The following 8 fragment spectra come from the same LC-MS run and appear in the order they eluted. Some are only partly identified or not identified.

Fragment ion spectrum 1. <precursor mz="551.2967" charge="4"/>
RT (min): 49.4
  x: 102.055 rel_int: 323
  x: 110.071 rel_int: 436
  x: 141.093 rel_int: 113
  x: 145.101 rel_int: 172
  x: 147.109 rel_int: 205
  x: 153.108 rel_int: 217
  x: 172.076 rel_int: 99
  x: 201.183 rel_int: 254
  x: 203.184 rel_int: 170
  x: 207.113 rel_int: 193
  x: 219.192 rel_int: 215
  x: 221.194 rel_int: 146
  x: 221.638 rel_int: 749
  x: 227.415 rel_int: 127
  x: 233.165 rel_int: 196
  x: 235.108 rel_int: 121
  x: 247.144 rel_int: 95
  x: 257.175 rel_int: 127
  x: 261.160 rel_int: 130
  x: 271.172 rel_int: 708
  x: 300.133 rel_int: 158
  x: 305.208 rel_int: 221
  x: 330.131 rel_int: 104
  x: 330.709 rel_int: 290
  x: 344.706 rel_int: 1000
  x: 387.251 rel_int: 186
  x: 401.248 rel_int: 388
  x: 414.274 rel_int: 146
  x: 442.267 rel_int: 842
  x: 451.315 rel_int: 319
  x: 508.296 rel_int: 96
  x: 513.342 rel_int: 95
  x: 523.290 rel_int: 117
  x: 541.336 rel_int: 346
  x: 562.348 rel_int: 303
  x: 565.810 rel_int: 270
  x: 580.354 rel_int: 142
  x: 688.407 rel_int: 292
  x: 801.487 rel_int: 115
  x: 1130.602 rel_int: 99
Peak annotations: {"y1 +K(itraq8)": 451.315, "y2 +E": 580.354, "b1 +(itraq8)-H": 442.267, "b1(2+)": 221.638, "b2 +V": 541.336, "b2(2+)": 271.172, "b3 +F": 688.407, "b3(2+)": 344.706, "b4 +I": 801.487, "b4(2+)": 401.248, "b6(2+) +VD": 508.296, "b7 +D": 1130.602, "b7(2+)": 565.810, "y2-H2O": 562.348, "a1": 414.274, "a2": 513.342, "internal FI-CO": 233.165, "internal VF": 247.144, "internal FI": 261.160, "imm E": 102.055, "imm H": 110.071}
Call: (itraq8)-HVFIVDDFES(-h2o)FEK(itraq8) (tentative); or (itraq8)-HVFIVDDFE(-h2o)SFEK(itraq8) (speculative)
Localization is not certain.

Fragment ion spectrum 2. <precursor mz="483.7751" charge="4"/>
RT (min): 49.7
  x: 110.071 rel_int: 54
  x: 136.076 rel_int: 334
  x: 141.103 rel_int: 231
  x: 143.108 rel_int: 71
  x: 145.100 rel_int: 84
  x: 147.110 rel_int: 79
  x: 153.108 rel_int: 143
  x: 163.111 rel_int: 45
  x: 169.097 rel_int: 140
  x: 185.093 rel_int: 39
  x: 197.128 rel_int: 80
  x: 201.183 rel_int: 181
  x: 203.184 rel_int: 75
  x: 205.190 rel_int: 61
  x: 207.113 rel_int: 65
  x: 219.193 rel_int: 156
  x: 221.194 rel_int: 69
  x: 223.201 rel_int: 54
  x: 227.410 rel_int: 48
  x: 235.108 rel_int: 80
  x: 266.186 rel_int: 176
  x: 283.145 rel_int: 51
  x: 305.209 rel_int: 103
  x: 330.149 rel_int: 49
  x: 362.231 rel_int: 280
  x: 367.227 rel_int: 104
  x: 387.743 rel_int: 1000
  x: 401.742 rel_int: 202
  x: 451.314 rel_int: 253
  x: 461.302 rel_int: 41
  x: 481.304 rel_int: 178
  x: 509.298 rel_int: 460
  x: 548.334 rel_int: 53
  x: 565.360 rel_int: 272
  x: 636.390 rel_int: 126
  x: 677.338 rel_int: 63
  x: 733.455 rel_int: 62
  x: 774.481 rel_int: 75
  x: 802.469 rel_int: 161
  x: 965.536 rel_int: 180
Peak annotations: {"y1 +K(itraq8)": 451.314, "y2 +N": 565.360, "y3 +A": 636.390, "y4 +P": 733.455, "y4(2+)": 367.227, "b1 +(itraq8)-G": 362.231, "b2 +F": 509.298, "b5 +PT(-h2o)I": 802.469, "b6 +Y": 965.536, "y2-NH3": 548.334, "y5-H2O(2+)": 401.742, "a2": 481.304, "internal PA-CO": 141.103, "internal PA": 169.097, "internal T(-h2o)I": 197.128, "internal FS-CO": 207.113, "internal FS": 235.108, "imm Y": 136.076, "cleaved tag": 305.209}
Call: (itraq8)-GFPT(-h2o)IYFSPANK(itraq8) (good)

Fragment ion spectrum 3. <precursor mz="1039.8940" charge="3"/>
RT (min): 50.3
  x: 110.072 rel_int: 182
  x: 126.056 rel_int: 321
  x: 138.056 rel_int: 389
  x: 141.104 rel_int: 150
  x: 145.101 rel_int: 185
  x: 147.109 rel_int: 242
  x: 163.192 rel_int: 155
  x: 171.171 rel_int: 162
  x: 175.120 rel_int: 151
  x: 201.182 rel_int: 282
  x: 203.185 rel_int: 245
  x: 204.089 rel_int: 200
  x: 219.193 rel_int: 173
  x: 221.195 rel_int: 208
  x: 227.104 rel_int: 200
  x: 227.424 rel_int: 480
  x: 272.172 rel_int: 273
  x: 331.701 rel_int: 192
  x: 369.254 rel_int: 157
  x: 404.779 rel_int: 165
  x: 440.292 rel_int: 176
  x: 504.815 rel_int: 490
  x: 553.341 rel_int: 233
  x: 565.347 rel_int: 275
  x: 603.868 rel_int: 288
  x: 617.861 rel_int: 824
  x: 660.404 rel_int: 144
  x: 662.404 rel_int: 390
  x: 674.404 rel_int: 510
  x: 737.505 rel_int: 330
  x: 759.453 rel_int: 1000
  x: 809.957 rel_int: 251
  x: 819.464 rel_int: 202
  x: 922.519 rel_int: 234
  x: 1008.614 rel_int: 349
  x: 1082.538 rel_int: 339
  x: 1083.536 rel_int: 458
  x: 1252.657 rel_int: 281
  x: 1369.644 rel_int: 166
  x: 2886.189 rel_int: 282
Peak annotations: {"y1 +R": 175.120, "y2 +P": 272.172, "y5 +PPV": 565.347, "y6 +P": 662.404, "y6(2+)": 331.701, "y7 +P": 759.453, "y8 +Y": 922.519, "y9 +C(cam)": 1082.538, "y11 +GI": 1252.657, "b1 +(itraq8)-K(itraq8)": 737.505, "b1(2+)": 369.254, "b2(2+) +A": 404.779, "b3(2+) +A": 440.292, "b4 +E": 1008.614, "b4(2+)": 504.815, "b5(2+) +P": 553.341, "b6(2+) +E": 617.861, "b7(2+) +L": 674.404, "b10-H2O(2+)": 809.957, "y9 M+1": 1083.536}
Call: (itraq8)-K(itraq8)AAEPELMGTLDGIC(cam)YPPPPVPR with an M+1 precursor (firm)

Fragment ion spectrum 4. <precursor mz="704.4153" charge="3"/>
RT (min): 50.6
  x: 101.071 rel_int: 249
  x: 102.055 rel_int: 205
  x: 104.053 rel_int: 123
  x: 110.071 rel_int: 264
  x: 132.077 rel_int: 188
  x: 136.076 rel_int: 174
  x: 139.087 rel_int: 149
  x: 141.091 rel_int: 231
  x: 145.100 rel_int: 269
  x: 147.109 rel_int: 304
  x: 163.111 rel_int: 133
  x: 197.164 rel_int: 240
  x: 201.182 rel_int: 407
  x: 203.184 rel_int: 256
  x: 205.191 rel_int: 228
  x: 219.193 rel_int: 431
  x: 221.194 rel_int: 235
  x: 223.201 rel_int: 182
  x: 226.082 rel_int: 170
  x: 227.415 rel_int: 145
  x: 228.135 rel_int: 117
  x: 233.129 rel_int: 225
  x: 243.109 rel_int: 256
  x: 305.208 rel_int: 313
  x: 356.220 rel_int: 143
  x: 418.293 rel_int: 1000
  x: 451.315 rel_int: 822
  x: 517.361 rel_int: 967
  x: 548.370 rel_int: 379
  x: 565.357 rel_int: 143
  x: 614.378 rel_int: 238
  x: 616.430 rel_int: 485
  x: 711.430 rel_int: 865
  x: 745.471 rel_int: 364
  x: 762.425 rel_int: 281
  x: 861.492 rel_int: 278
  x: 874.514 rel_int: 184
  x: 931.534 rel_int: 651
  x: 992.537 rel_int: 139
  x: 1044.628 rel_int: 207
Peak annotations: {"y1 +K(itraq8)": 451.315, "y2 +Y": 614.378, "y3 +P": 711.430, "y3(2+)": 356.220, "b1 +(itraq8)-L": 418.293, "b2 +V": 517.361, "b3 +V": 616.430, "b4 +E": 745.471, "b5 +E": 874.514, "b6 +G": 931.534, "internal LN": 228.135, "internal NQ": 243.109, "imm Q": 101.071, "imm E": 102.055, "imm Y": 136.076}
Call: (itraq8)-LVVEEGLNQLPYK(itraq8) with an M+1 precursor (good)

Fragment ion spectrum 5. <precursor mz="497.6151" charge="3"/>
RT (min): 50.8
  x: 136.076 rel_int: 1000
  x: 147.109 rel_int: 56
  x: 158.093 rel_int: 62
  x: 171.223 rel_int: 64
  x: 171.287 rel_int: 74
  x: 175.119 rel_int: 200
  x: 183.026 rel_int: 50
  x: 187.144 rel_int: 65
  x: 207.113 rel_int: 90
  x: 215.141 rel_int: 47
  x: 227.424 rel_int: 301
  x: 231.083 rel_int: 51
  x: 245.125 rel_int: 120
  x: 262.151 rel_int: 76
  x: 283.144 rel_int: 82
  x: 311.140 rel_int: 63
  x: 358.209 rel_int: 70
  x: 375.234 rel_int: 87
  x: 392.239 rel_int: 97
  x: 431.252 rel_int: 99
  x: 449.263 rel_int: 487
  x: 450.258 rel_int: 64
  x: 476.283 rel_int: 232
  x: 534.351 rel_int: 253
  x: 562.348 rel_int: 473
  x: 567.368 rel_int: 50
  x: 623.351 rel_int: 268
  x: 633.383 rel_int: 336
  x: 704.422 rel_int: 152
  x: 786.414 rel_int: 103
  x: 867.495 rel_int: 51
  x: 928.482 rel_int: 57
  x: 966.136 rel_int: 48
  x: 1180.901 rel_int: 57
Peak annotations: {"y1 +R": 175.119, "y2 +S": 262.151, "y3 +L": 375.234, "y4 +T": 476.283, "y5 +F": 623.351, "y6 +Y": 786.414, "y8 +AA": 928.482, "b1 +(itraq8)-S": 392.239, "b2 +G": 449.263, "b3 +L": 562.348, "b4 +A": 633.383, "b5 +A": 704.422, "b6 +Y": 867.495, "y1-NH3": 158.093, "y2-NH3": 245.125, "y3-NH3": 358.209, "b2-H2O": 431.252, "a3": 534.351, "internal YF-CO": 283.144, "internal YF": 311.140, "imm Y": 136.076}
Call: (itraq8)-SGLAAYFTLSR with an M+1 precursor (firm)

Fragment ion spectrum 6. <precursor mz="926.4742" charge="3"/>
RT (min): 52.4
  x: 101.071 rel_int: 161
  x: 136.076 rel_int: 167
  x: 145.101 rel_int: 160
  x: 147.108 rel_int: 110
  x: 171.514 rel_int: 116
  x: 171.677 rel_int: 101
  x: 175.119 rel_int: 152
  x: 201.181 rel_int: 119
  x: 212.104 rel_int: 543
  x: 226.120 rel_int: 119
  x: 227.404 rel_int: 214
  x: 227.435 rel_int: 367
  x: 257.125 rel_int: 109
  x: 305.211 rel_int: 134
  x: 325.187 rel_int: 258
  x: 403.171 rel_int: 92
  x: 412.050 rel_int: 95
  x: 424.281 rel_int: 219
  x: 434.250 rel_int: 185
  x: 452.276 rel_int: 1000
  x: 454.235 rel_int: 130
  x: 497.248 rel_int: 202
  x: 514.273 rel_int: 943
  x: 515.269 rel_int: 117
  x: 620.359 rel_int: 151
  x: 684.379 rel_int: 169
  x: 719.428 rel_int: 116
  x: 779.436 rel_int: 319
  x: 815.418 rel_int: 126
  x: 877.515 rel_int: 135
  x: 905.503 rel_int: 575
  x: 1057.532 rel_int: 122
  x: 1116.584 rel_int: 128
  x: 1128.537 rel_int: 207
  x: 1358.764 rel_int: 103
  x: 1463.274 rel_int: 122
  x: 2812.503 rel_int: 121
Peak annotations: {"y1 +R": 175.119, "y4 +PQN": 514.273, "y6 +GL": 684.379, "y7 +M": 815.418, "y9 +QN": 1057.532, "y10 +A": 1128.537, "b1 +(itraq8)-F": 452.276, "b4 +PAV": 719.428, "b6 +GE": 905.503, "b8 +PN": 1116.584, "y4-NH3": 497.248, "a1": 424.281, "internal PN": 212.104, "internal PQ": 226.120, "internal QQ": 257.125, "internal PNI": 325.187, "imm Q": 101.071, "imm Y": 136.076, "cleaved tag": 305.211}
Call: (itraq8)-FPAVGEPNIQQYAQNMGLPQNR with an M+1 precursor (good)

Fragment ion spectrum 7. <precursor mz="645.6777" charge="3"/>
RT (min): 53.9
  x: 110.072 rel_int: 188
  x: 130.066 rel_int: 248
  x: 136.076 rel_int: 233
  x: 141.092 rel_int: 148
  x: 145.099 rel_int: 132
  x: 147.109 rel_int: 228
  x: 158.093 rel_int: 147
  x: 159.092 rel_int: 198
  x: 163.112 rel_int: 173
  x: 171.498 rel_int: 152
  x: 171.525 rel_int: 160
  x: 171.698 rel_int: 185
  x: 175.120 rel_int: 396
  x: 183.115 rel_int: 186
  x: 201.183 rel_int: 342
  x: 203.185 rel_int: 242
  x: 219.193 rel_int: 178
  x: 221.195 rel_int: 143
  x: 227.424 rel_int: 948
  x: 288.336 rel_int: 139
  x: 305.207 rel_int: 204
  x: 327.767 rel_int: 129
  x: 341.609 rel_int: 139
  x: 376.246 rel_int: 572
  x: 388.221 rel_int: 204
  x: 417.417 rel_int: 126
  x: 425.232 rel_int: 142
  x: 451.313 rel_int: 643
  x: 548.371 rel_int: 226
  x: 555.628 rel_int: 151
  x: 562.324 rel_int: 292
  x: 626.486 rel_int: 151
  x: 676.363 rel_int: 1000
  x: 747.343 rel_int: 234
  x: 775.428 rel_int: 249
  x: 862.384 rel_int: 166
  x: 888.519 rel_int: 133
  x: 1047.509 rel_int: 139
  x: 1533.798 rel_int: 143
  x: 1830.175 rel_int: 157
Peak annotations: {"y1 +R": 175.120, "y6": 747.343, "y7 +D": 862.384, "b1 +(itraq8)-A": 376.246, "b2 +W": 562.324, "b3 +N": 676.363, "b4 +V": 775.428, "b5 +L": 888.519, "y1-NH3": 158.093, "imm W": 159.092, "cleaved tag": 305.207}
Call: (itraq8)-AWNVLALDGSNWQR with an M+1 precursor (firm)

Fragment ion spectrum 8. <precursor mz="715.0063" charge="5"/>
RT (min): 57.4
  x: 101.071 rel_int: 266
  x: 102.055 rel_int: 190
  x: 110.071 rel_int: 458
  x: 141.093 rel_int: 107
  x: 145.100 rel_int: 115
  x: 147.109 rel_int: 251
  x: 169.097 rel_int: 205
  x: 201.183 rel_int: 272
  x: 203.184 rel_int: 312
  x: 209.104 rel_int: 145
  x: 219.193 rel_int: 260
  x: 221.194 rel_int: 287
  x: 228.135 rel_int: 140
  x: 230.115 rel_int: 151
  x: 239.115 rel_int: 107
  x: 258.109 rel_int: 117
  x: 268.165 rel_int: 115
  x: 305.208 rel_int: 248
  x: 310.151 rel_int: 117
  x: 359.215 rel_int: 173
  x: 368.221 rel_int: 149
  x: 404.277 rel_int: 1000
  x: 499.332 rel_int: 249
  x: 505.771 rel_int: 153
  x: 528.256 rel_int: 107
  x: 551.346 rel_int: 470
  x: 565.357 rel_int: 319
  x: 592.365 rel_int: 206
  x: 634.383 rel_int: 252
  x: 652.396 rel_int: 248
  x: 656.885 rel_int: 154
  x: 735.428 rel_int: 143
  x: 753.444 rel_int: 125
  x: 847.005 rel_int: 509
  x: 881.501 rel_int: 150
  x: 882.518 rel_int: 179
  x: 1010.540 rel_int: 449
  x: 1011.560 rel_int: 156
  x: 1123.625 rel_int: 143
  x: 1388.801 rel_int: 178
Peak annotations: {"y3 +GGK(itraq8)": 565.357, "y4(2+) +K(itraq8)": 499.332, "y6(2+) +AD": 592.365, "y7(2+) +E": 656.885, "y11(2+)": 847.005, "y12(2+) +A": 882.518, "b1 +(itraq8)-V": 404.277, "b2 +F": 551.346, "b3 +T": 652.396, "b4 +T": 753.444, "b5 +Q": 881.501, "b6 +E": 1010.540, "b7 +L": 1123.625, "b4-H2O": 735.428, "internal AP": 169.097, "internal HA": 209.104, "internal VQ": 228.135, "internal TQ": 230.115, "internal TH": 239.115, "internal QE": 258.109, "internal PAV": 268.165, "internal THA": 310.151, "imm Q": 101.071, "imm E": 102.055, "imm H": 110.071}
Call: (itraq8)-VFTTQELVQAFTHAPAVLEADK(itraq8)GGK(itraq8) with an M+1 precursor (firm)

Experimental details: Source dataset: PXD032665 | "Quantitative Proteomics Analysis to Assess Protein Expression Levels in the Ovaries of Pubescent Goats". Source species: Capra hircus. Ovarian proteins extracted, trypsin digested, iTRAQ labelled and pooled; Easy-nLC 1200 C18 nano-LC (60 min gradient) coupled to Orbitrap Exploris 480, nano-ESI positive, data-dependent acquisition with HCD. Peptides were generated by digestion with trypsin.